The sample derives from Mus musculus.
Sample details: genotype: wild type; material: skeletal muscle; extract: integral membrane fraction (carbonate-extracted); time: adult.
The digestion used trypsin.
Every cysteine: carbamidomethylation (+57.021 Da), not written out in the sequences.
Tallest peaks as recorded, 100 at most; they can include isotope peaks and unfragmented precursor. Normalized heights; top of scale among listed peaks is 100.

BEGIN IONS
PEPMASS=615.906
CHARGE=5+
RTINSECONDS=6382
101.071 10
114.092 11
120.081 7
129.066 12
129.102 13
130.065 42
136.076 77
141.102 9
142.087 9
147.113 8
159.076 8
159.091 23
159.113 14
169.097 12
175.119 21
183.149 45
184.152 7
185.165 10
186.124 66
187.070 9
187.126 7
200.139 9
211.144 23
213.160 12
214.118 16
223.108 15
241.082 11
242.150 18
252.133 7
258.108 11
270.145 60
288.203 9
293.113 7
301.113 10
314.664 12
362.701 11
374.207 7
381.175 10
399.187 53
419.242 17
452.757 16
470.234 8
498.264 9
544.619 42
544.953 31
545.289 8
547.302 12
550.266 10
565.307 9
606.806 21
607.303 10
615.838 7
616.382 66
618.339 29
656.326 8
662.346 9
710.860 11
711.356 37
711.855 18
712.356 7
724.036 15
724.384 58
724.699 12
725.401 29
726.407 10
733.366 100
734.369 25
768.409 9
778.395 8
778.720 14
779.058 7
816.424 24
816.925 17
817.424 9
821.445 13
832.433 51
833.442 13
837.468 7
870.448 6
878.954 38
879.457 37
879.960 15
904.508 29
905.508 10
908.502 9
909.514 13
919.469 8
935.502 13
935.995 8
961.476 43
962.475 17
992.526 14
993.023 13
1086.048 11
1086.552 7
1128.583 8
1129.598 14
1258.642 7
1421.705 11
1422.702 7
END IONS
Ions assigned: 147.113 y1+ +K, 904.508 y7+, 452.757 y7++, 821.445 y13++, 878.954 y14++ +D, 935.502 y15++ +I, 992.526 y16++ +N, 724.036 y18+++ +GE, 778.395 y19+++ +Y, 242.150 b2+ +IQ, 470.234 b4+ +NN, 656.326 b5+ +W, 129.102 y1-H2O+, 870.448 y14-NH3++, 301.113 int GEN, 101.071 immonium Q, 136.076 immonium Y, 159.091 immonium W, 879.457 y14++ isotope, 879.960 y14++ 2nd isotope, 905.508 y7+ isotope, 993.023 y16++ isotope
First choice: IQNNWSYGENIDEELKTHPMLRPYK
P(correct): 99%
Runners-up: none
Formula: C137H207N37O42S; Monoisotopic mass: 3074.4920 Da; Share of listed intensity explained: 22%; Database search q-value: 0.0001; From protein: Ryanodine receptor 1 (Ryr1, E9PZQ0); Location: 2772-2796; Taxon: Mus musculus; Neutral mass: 3074.494 Da